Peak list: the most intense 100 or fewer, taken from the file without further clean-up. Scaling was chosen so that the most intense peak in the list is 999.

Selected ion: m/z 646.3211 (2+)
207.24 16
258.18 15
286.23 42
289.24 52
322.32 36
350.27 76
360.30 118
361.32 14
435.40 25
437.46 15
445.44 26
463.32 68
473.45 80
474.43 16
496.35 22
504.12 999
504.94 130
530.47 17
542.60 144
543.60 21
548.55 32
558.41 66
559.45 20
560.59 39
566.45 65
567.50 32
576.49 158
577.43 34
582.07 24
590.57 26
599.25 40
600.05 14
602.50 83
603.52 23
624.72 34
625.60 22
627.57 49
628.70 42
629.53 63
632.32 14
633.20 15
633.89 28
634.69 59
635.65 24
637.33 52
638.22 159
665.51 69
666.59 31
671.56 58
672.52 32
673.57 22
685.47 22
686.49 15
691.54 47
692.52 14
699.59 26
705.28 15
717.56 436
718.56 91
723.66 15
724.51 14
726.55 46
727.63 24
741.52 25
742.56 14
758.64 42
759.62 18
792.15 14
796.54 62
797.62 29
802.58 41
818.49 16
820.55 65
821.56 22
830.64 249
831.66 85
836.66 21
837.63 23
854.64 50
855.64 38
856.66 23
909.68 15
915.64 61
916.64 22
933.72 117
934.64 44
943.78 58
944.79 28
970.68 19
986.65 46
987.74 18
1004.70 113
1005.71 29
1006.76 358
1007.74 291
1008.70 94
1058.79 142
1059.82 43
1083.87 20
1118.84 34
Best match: DGLPLMVEDFR (very strong)
Modifications: none
Molecular formula: C57H90N14O18S
Calculated monoisotopic mass: 1290.6278 Da
Mass error: -0.1 ppm
Bonds covered: 5 of 10
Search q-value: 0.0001
Measured neutral mass: 1290.628 Da
Residues the ladder does not order: D1-L3, P4-L5, E8-D9, F10-R11
Fragment assignments: y8^2 = 504.12 | y8 = 1006.76 | y8 13C = 1007.74 | y5 = 665.51 | y4 = 566.45 | y6 = 796.54 | b6 = 627.57 | b7 = 726.55 | b3 = 286.23 | y2 = 322.32 | y4 13C = 567.50 | y5 13C = 666.59 | y6 13C = 797.62 | b7 13C = 727.63 | b8-H2O = 837.63 | b5 = 496.35

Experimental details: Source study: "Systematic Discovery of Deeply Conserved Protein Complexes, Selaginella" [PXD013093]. In terms of species, the sample is from Selaginella moellendorffii. The sample: run type: fraction series; material: green tissue; extract: native protein extract, size exclusion chromatography; fraction: SEC fraction 20. Protein digestion was performed with trypsin. Recorded on Orbitrap Fusion Lumos. Fragment m/z values are accurate only to about 0.5.